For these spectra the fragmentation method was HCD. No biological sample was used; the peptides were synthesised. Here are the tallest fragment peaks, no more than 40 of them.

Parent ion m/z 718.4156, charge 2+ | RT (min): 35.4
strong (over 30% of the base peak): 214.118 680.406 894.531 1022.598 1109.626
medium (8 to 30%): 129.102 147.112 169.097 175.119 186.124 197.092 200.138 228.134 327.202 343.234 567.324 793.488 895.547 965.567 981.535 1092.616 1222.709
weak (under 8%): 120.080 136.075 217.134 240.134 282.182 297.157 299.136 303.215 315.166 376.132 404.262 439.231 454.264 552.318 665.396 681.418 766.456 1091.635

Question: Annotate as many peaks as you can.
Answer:
147.112 → y1
303.215 → y2
404.262 → y3
567.324 → y4
680.406 → y5
793.488 → y6
894.531 → y7
965.567 → y8
1022.598 → y9
1109.626 → y10
1222.709 → y11
214.118 → b2
327.202 → b3
129.102 → y1-H2O
1091.635 → y10-H2O
1092.616 → y10-NH3
197.092 → b2-NH3
186.124 → a2
200.138 → internal-NL-CO
228.134 → internal-NL
315.166 → internal-NLS
136.075 → immonium Y

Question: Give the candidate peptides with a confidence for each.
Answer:
* VNLSGATILYTRK: 99%

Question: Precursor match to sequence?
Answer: Since the calculated m/z is 718.4170, the error works out to -2.0 ppm.

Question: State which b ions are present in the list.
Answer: b2 and b3.